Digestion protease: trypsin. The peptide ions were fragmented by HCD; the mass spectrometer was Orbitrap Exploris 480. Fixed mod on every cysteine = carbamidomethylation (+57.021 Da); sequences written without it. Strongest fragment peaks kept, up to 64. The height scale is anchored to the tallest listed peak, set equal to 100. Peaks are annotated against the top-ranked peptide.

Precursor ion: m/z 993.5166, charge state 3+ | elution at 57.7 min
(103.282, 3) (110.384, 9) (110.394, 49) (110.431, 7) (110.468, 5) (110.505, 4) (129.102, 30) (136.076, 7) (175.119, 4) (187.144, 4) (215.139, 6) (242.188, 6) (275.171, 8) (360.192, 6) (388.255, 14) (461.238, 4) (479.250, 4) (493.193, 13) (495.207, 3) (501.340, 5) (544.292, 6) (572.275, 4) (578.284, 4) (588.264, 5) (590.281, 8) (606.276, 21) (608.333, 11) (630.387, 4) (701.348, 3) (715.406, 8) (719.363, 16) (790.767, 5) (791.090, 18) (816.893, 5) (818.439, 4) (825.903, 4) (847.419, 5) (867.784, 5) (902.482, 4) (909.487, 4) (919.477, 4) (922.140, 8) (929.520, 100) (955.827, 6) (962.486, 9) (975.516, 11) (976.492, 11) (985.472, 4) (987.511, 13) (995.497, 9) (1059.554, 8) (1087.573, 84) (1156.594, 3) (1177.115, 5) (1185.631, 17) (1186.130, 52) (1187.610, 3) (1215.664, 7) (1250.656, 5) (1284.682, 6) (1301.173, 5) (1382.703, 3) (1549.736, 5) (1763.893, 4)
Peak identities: 175.119 is y1 | 719.363 is y7 | 360.192 is y7++ | 818.439 is y8 | 919.477 is y9 | 1087.573 is y11 | 544.292 is y11++ | 1215.664 is y12 | 608.333 is y12++ | 715.406 is y14++ | 909.487 is y18++ | 995.497 is y20++ | 1059.554 is y21++ | 1186.130 is y24++ | 1250.656 is y25++ | 1301.173 is y26++ | 867.784 is y26+++ | 1382.703 is y27++ | 922.140 is y27+++ | 215.139 is b2 | 479.250 is b4 | 1549.736 is b15 | 825.903 is b16++ | 1763.893 is b17 | 701.348 is y7-H2O | 1177.115 is y24-H2O++ | 461.238 is b4-H2O | 590.281 is b5-H2O | 816.893 is b16-H2O++ | 187.144 is a2 | 987.511 is p-H2O+++ | 242.188 is internal-LK | 495.207 is internal-TYTE | 136.076 is imm. Y
Matches:
1. ITYTEPGVKGDTATN[Deamidated]TLKPATVESGATVR - 0.95
Modified residues: deamidation on N15
Chemical formula: C128H212N34O47
Mass error: +1.2 ppm
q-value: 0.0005
Organism: Bacteroides intestinalis
Stretches of unproven order: I1-T2, P6-V8, G10-D11, T12-N15, P19-A20, E23-V28